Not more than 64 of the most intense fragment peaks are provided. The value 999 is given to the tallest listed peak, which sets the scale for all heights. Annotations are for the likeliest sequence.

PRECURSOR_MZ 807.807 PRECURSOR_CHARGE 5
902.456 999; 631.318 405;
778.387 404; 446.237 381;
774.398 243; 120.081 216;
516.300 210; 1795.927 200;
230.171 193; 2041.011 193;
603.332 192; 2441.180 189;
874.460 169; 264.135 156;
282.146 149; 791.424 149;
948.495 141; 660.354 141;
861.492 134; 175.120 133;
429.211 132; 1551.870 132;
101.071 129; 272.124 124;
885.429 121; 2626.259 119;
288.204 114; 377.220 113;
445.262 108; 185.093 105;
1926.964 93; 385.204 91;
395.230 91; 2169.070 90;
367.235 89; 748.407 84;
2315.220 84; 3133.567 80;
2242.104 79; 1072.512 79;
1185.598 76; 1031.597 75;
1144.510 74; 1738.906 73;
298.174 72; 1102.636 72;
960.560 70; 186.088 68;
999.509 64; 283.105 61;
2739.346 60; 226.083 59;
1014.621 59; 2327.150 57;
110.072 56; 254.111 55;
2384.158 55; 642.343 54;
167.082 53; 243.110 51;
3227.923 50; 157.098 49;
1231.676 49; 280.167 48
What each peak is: Imm-Q at 101.071 | Imm-F at 120.081 | PS-28 internal at 157.098 | PS-18 internal at 167.082 | y1 at 175.120 | PS internal at 185.093 | GQ internal at 186.088 | cleaved tag at 230.171 | NQ internal at 243.110 | PPS-18 internal at 264.135 | PSS internal at 272.124 | PPS internal at 282.146 | PPSI internal at 395.230 | y4-17 at 429.211 | b2 at 445.262 | y4 at 446.237 | b3 at 516.300 | b4 at 603.332 | y6 at 631.318 | b5-18 at 642.343 | b5 at 660.354 | b6 at 774.398 | y7 at 778.387 | a7 at 874.460 | b7-17 at 885.429 | b7 at 902.456 | y9 at 948.495 | b8 at 999.509 | y17 at 1738.906 | b17 at 1795.927 | y19 at 1926.964 | y20 at 2041.011 | y21 at 2169.070 | y23 at 2327.150 | y24 at 2384.158 | y25 at 2441.180 | y27 at 2626.259 | y28 at 2739.346 | y32 at 3133.567
Assignment: [TMT6plex]-SQASGNQPPSILGQGGSAQNMGPRPGAPSQGLFGQPSSR (0.99)
Mods: a TMT 6/10/11-plex tag on the N-terminus; Elemental formula: C166[13C]4H273N54[15N]O57S; Cleavages seen: 22 of 38; Source protein: Nuclear receptor coactivator 5 (NCOA5, Q9HCD5); Protein positions: 477-515; Species: Homo sapiens; Observed mass: 4033.999 Da; Residues whose order the peaks leave open: S1-Q2, P9-I11, G13-Q14, M21-G22, P23-Q30, G31-L32, G34-Q35, P36-S38

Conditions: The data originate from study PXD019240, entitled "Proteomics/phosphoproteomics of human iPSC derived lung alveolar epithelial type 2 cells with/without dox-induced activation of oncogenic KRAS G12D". Sample origin: Homo sapiens. The peptides come from proteins digested with trypsin. Instrument | Q Exactive HF-X. These are deconvoluted peaks, so an ion of higher charge, the precursor included, can appear at its 1+ m/z.